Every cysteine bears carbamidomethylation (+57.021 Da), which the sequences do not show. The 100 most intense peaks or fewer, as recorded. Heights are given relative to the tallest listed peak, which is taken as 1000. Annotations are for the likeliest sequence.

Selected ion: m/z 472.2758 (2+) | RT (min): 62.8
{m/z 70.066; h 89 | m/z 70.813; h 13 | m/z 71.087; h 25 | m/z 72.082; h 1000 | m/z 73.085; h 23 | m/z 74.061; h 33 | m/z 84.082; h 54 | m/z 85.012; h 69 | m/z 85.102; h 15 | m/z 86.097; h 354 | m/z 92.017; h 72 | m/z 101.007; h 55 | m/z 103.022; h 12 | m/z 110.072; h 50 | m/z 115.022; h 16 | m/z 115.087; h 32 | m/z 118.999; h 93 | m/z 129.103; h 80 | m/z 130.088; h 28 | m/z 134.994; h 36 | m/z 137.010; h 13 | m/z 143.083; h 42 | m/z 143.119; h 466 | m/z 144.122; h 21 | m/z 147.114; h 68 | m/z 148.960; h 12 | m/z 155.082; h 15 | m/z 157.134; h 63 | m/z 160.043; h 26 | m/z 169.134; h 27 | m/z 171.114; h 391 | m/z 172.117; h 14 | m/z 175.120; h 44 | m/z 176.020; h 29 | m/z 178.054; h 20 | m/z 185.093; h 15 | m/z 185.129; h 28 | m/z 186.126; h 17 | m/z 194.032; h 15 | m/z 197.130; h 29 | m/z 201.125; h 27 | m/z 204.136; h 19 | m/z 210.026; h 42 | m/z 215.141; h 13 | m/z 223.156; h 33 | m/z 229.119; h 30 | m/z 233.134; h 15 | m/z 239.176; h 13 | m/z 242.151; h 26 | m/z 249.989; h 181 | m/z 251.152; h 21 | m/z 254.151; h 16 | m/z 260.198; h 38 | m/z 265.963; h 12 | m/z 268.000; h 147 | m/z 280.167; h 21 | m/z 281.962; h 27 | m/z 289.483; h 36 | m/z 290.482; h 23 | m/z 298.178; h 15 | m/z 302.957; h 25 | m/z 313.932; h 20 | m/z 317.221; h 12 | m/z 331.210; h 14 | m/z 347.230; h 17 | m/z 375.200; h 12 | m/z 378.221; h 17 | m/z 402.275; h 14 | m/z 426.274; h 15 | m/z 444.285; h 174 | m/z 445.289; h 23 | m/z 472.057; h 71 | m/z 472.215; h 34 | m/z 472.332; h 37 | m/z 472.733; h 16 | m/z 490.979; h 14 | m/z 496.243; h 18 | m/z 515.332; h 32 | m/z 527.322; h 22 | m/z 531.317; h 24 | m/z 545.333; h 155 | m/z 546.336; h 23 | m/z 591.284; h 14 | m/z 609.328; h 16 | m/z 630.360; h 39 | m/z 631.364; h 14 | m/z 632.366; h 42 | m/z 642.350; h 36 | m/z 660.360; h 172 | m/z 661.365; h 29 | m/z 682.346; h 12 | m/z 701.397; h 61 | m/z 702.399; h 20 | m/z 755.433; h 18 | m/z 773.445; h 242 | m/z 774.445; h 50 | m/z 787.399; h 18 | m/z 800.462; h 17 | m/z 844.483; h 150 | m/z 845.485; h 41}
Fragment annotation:
m/z 70.066: immonium P
m/z 72.082: immonium V
m/z 73.085: immonium V isotope
m/z 74.061: immonium T
m/z 84.082: immonium K-NH3
m/z 86.097: immonium L/I
m/z 129.103: y1-H2O
m/z 130.088: y1-NH3
m/z 143.119: a2
m/z 144.122: a2 isotope
m/z 147.114: y1
m/z 157.134: internal AL-CO
m/z 171.114: b2
m/z 172.117: b2 isotope
m/z 185.093: internal PS
m/z 185.129: internal AL
m/z 201.125: internal SL
m/z 229.119: internal LD
m/z 260.198: y2
m/z 280.167: internal PSL-H2O
m/z 298.178: internal PSL
m/z 347.230: y3
m/z 378.221: y7-H2O^2
m/z 426.274: y4-H2O
m/z 444.285: y4
m/z 445.289: y4 isotope
m/z 527.322: y5-H2O
m/z 545.333: y5
m/z 546.336: y5 isotope
m/z 642.350: y6-H2O
m/z 660.360: y6
m/z 661.365: y6 isotope
m/z 755.433: y7-H2O
m/z 773.445: y7
m/z 774.445: y7 isotope
m/z 844.483: y8
m/z 845.485: y8 isotope
Match: VALDTPSLK
Match probability: 99%
Also possible: none
Modified residues: none
Formula: C42H74N10O14
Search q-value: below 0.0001
Measured neutral mass: 942.537 Da

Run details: Digestion protease: trypsin. Mass spectrometer: Q Exactive.